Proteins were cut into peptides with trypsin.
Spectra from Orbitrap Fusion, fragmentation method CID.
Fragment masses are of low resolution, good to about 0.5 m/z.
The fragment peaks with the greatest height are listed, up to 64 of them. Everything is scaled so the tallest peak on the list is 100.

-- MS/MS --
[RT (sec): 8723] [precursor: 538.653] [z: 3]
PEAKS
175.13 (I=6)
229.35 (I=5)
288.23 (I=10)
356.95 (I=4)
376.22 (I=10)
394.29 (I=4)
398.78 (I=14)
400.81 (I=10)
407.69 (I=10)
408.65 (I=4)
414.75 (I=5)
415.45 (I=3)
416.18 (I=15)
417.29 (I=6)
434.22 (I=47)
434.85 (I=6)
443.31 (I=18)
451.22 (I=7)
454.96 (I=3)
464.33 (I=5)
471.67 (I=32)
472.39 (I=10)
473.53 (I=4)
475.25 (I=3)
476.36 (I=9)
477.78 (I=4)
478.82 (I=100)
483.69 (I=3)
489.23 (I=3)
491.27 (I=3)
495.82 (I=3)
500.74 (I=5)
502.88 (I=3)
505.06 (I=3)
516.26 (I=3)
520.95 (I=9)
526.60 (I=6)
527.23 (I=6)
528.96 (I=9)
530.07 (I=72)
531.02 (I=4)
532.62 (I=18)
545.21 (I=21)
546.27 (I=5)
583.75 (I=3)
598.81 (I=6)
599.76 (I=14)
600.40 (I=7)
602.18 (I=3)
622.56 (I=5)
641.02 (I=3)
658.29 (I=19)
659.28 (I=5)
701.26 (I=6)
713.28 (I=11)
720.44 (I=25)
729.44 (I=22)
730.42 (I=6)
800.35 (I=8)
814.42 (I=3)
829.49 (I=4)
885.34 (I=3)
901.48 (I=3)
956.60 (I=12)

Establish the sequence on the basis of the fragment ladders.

The precursor sits at m/z 538.653 with charge 3+, so the neutral mass is 1612.937 Da.

Stepping through the y ions from the C-terminus, beginning from water plus a proton (19.018):
y1 175.13: +156.11 = R
y2 288.23: +113.10 = L/I
y3 416.18: +127.95 = Q
y4 545.21: +129.03 = E
y5 658.29: +113.08 = L/I
y6 729.44: +71.15 = A
y7 800.35: +70.91 = A
y8 901.48: +101.13 = T
How far from the last y ion to MH+? 712.46 = residues left unassigned

b-ion series, N-terminus onward, starting at 1.007 (a proton):
b2 472.39: +471.38 = a gap that fits E + L/I, or N + Q, after taking off the terminal +229.16 (order open)
b? 600.40: +128.01 = a gap that fits Q, or A + G (order open)
b? 713.28: +112.88 = L/I
b? 814.42: +101.14 = T
b? 885.34: +70.92 = A
b? 956.60: +71.26 = A

These singly charged ions give only part of the sequence: [471.38 Da][128.01 Da]LTAALEQLR. Each L may be isoleucine.

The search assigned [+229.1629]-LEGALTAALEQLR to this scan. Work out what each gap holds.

471.38 Da is [+229.1629]-LE, whose residues add up to 471.290.
128.01 Da is GA, whose residues add up to 128.059.
Whole peptide: calculated 1612.935 Da, measured 1612.937.

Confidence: 99%
Annotation: {"175.13": "y1+", "288.23": "y2+", "416.18": "y3+", "545.21": "y4+", "658.29": "y5+", "729.44": "y6+", "800.35": "y7+", "400.81": "y7++", "901.48": "y8+", "451.22": "y8++", "472.39": "b2+", "600.40": "b4+", "713.28": "b5+", "814.42": "b6+", "407.69": "b6++", "885.34": "b7+", "443.31": "b7++", "956.60": "b8+", "478.82": "b8++", "599.76": "b10++", "720.44": "b12++", "527.23": "y4-H2O+", "398.78": "b6-H2O++", "434.22": "b7-H2O++", "532.62": "p-H2O+++", "417.29": "y3+ M+1", "473.53": "b2+ M+1", "546.27": "y4+ M+1", "659.28": "y5+ M+1", "730.42": "y6+ M+1"}